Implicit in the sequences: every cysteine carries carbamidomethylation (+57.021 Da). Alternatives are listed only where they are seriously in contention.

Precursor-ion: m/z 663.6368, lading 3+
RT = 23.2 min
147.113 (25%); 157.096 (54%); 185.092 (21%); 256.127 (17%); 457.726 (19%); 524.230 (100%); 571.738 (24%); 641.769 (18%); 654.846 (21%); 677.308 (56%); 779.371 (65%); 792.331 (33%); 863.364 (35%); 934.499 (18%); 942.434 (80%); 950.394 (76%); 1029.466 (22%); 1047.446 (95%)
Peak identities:
y1 +K 147.113
y6 677.308
y7 +D 792.331
y8 +A 863.364
y9 +S 950.394
y10 +P 1047.446
y10(2+) 524.230
b2 +GV 157.096
b8 779.371
b9 +Y 942.434
internal-PS 185.092
internal-PSA 256.127
Proposed peptide: GVVSNHGQYPSADTADQDK
Confidence in the match: probable
Next best: none in contention
Monoisotopic mass: 1987.8872 Da
Precursor error: +0.7 ppm
Backbone bonds with an ion: 8 of 18
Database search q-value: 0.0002
Protein: Amidase domain-containing protein (100117731, A0A7M7TC23)
Protein positions: 302-320

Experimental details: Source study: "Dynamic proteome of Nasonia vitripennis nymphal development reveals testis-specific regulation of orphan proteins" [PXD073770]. Source species: Nasonia vitripennis. Digestion protease: trypsin. The spectra were recorded on Q Exactive HF.